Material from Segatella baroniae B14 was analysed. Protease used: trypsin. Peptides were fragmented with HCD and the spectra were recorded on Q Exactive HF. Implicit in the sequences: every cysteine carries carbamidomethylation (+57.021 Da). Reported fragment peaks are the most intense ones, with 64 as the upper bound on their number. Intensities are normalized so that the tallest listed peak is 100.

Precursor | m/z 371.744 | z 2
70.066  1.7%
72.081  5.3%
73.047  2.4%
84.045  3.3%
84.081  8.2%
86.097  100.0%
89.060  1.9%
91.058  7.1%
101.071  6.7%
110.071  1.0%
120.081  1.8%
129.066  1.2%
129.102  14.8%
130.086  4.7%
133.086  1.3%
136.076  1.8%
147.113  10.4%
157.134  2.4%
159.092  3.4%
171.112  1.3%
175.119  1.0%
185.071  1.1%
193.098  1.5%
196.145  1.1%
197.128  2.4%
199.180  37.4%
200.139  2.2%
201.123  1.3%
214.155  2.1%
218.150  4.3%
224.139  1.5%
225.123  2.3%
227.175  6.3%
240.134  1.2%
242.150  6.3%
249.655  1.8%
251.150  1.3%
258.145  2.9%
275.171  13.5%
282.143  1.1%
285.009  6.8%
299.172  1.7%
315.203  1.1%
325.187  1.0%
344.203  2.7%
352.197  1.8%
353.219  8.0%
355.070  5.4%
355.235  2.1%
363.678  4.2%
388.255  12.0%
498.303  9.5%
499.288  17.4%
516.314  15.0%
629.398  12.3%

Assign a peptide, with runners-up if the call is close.
- LLQLGAK (secure, 99%)

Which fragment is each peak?
86.097 (immonium L/I); 199.180 (a2); 499.288 (y5-NH3); 516.314 (y5); 129.102 (y1-H2O); 275.171 (y3); 629.398 (y6); 388.255 (y4); 147.113 (y1); 84.081 (immonium K-NH3); 101.071 (immonium Q); 242.150 (LQ internal); 227.175 (b2); 130.086 (y1-NH3); 218.150 (y2); 84.045 (immonium Q-NH3); 258.145 (y3-NH3); 200.139 (y2-H2O); 214.155 (LQ-CO internal); 355.235 (b3); 299.172 (QLG internal); 171.112 (LG internal); 201.123 (y2-NH3); 129.066 (GA internal); 315.203 (y6^2)

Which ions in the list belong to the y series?
y1, y2, y3, y4, y5 and y6.

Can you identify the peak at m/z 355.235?
The peak at m/z 355.235 belongs to b3, i.e. the first 3 residues (LLQ), charge 1+.

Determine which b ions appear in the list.
b2 and b3.